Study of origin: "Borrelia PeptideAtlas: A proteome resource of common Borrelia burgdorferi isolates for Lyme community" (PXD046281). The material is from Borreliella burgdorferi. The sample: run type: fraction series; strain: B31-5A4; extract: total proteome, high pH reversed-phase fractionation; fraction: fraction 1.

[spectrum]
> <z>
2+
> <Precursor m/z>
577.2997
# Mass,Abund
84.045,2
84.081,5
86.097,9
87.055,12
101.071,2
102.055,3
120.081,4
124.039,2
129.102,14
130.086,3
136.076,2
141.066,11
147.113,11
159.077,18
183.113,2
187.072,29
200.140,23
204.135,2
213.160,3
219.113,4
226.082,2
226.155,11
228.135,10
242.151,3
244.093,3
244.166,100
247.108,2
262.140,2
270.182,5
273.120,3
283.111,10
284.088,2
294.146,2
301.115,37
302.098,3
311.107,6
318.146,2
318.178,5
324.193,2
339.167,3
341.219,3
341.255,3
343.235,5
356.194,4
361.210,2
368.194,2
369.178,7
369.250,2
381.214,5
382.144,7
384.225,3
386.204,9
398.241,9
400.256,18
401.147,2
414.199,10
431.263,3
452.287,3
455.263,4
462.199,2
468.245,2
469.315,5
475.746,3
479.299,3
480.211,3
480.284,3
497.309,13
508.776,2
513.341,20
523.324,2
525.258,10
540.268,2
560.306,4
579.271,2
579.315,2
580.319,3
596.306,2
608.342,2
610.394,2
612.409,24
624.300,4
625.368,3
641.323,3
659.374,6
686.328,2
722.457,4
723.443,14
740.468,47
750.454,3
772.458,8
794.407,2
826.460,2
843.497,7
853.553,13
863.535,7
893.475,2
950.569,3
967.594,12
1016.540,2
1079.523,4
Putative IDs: unassigned